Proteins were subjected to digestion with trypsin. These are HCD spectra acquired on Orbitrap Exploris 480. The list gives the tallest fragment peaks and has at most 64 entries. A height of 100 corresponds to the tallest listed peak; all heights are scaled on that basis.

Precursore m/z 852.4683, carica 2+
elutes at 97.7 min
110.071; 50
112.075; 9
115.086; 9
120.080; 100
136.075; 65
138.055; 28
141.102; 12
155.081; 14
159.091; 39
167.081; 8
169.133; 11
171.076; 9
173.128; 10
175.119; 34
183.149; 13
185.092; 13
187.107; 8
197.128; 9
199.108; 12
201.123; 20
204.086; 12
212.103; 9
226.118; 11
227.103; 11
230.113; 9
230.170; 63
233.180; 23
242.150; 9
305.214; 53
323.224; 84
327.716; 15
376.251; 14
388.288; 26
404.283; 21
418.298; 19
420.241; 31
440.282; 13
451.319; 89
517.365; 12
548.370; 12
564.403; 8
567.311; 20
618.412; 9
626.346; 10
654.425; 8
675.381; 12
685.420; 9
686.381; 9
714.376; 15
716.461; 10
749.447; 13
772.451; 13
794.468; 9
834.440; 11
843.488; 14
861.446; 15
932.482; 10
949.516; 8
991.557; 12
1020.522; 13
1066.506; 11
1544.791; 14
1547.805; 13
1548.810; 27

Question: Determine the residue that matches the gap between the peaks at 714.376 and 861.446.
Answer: With a residue mass of 147.068, phenylalanine (F) matches the gap of 147.070.

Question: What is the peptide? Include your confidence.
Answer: [TMTpro]-DFFFASSFK[TMTpro] [almost certain, 99%]

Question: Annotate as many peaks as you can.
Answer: 451.32 is y1 | 685.42 is y3 | 772.45 is y4 | 843.49 is y5 | 420.24 is b1 | 567.31 is b2 | 714.38 is b3 | 861.45 is b4 | 932.48 is b5 | 686.38 is a3 | 120.08 is immonium F | 305.21 is whole tag